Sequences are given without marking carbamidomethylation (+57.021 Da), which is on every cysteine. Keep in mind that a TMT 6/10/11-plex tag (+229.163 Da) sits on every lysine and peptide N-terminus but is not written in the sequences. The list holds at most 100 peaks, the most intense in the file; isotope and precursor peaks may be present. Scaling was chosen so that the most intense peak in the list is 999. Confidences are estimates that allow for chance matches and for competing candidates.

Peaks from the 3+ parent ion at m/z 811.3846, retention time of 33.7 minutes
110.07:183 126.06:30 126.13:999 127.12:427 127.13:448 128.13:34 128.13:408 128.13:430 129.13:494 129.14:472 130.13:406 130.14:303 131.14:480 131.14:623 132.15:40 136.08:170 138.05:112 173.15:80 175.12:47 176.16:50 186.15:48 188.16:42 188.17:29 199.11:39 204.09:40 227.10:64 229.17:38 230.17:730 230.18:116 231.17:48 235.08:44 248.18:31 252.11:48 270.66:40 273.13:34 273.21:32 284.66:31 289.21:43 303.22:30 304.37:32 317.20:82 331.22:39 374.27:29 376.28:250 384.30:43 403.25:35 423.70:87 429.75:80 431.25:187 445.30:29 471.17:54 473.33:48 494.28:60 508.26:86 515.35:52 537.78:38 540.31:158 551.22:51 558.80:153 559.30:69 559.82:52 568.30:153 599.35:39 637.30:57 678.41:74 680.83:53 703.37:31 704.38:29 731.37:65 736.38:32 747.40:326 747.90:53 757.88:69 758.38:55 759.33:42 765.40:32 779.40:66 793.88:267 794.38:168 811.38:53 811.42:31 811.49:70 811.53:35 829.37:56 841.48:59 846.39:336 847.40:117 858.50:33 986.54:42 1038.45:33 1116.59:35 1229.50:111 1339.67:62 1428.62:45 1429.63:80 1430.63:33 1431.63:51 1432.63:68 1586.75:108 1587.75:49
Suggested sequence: SNHYDPEEDEEYYRK
Probability correct: 99%
Chemical formula: C101[13C]8H156N24[15N]2O37
Calculated mass: 2431.1334 Da
Intensity explained: 78%
Cleavages seen: 10 of 14
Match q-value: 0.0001
From protein: Tight junction protein 1 (TJP1, Q07157)
Measured neutral mass: 2431.132 Da
Peak labels: 110.07 = Imm-H | 126.13 = tag reporter | 127.12 = tag reporter | 127.13 = tag reporter | 128.13 = tag reporter | 128.13 = tag reporter | 128.13 = tag reporter | 129.13 = tag reporter | 129.14 = tag reporter | 130.13 = tag reporter | 130.14 = tag reporter | 131.14 = tag reporter | 131.14 = tag reporter | 132.15 = tag reporter 13C | 136.08 = Imm-Y | 199.11 = int(PE-CO) | 227.10 = int(PE) | 230.17 = intact tag | 231.17 = intact tag 13C | 252.11 = int(NH) | 284.66 = b3(2+) | 289.21 = a1 | 317.20 = b1 | 376.28 = y1 | 403.25 = a2 | 423.70 = b5(2+) | 429.75 = y4(2+) | 431.25 = b2 | 471.17 = int(DPEE) | 494.28 = y5(2+) | 515.35 = y2-NH3 | 540.31 = a3 | 558.80 = y6(2+) | 559.30 = y6(2+) 13C | 568.30 = b3 | 678.41 = y3-NH3 | 680.83 = y8(2+) | 703.37 = a4 | 704.38 = a4 13C | 731.37 = b4 | 793.88 = y10(2+) | 794.38 = y10(2+) 13C | 811.38 = prec(3+) | 829.37 = b5-NH3 | 841.48 = y4-NH3 | 846.39 = b5 | 847.40 = b5 13C | 858.50 = y4 | 1116.59 = y6 | 1586.75 = y10 | 1587.75 = y10 13C

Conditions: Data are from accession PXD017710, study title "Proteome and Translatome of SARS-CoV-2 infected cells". Sample: Homo sapiens. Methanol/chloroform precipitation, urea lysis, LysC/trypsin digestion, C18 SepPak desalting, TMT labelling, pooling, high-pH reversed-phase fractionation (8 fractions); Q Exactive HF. The digestion used trypsin. Fragment spectra were generated by HCD and measured on Q Exactive HF.